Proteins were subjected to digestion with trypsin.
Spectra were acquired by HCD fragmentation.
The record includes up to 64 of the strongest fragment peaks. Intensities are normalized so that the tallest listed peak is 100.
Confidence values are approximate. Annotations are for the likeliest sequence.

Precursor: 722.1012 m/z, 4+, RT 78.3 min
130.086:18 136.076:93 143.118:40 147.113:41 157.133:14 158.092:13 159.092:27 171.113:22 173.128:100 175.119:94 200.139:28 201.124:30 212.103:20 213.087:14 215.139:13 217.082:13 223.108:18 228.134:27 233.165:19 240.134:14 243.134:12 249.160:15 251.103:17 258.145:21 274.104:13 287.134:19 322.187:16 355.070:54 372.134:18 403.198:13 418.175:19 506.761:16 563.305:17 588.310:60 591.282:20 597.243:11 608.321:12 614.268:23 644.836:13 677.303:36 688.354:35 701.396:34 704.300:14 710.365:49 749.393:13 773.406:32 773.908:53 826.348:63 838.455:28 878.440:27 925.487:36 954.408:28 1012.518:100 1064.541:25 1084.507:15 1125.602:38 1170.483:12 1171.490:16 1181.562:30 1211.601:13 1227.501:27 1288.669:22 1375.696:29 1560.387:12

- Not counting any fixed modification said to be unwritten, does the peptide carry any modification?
  Yes, it is modified: acetylation on the N-terminus.

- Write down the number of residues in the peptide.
  Number of residues: 25.

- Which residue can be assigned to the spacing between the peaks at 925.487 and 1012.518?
  Gap 87.031: serine (S), residue mass 87.032.

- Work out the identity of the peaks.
  175.119 (y1) | 588.310 (y5) | 701.396 (y6) | 838.455 (y7) | 925.487 (y8) | 1012.518 (y9) | 506.761 (y9^2) | 1125.602 (y10) | 563.305 (y10^2) | 1288.669 (y11) | 644.836 (y11^2) | 1375.696 (y12) | 688.354 (y12^2) | 773.406 (y14^2) | 614.268 (b4) | 826.348 (b6) | 954.408 (b7) | 1170.483 (b9) | 1227.501 (b10) | 158.092 (y1-NH3) | 287.134 (y2-NH3) | 597.243 (b4-NH3) | 143.118 (internal-GL-CO) | 171.113 (internal-GL) | 173.128 (internal-LS-CO) | 201.124 (internal-LS) | 213.087 (internal-DP) | 217.082 (internal-TD) | 223.108 (internal-SY-CO) | 228.134 (internal-GLG) | 240.134 (internal-GLS-H2O) | 251.103 (internal-SY) | 258.145 (internal-GLS) | 274.104 (internal-TDG) | 322.187 (internal-HIA) | 136.076 (Y immonium) | 159.092 (W immonium) | 773.908 (y14^2 13C) | 1171.490 (b9 13C)

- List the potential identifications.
  (+42.01)-NWRDPDQTDGLGLSYLSSHIANVER (confidence 99%)